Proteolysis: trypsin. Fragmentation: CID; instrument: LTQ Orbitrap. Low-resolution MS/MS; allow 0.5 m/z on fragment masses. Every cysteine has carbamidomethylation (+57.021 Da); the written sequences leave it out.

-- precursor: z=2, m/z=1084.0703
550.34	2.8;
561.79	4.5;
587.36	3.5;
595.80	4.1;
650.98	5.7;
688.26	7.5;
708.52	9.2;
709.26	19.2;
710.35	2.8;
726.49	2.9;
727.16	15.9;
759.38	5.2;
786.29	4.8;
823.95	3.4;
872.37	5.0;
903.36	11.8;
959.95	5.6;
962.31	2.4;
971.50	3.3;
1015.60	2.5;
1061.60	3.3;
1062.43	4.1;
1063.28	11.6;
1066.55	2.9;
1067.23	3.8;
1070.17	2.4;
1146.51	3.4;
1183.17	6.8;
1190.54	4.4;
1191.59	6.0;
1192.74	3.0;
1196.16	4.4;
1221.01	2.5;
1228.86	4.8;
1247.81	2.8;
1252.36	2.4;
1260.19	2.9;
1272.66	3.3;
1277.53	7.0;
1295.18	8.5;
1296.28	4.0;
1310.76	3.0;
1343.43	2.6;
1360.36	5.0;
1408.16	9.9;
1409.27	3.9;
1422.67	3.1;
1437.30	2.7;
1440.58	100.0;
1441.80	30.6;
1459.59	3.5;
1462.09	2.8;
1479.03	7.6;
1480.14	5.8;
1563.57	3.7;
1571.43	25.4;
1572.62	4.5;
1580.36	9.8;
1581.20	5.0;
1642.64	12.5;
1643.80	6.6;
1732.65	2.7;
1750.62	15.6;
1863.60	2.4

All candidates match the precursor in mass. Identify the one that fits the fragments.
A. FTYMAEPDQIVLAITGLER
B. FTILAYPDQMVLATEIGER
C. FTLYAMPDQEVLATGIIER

Option: C; peptide: FTLYAMPDQEVLATGIIER. Per candidate, the matched b and y ions number 10 for A, 4 for B and 23 for C.

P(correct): 90%
Labelled peaks: {"y5+": 587.36, "y6+": 688.26, "y7+": 759.38, "y8+": 872.37, "y9+": 971.50, "y12+": 1343.43, "y13+": 1440.58, "y14+": 1571.43, "y14++": 786.29, "y15+": 1642.64, "y16++": 903.36, "y17++": 959.95, "b6+": 727.16, "b9+": 1067.23, "b10+": 1196.16, "b11+": 1295.18, "b14+": 1580.36, "b16+": 1750.62, "b17+": 1863.60, "y13-H2O+": 1422.67, "b6-H2O+": 709.26, "b11-H2O+": 1277.53, "b14-NH3+": 1563.57, "b16-H2O+": 1732.65, "b6-H2O+ isotope": 710.35, "b11+ isotope": 1296.28, "y14+ isotope": 1572.62, "b14+ isotope": 1581.20, "y15+ isotope": 1643.80}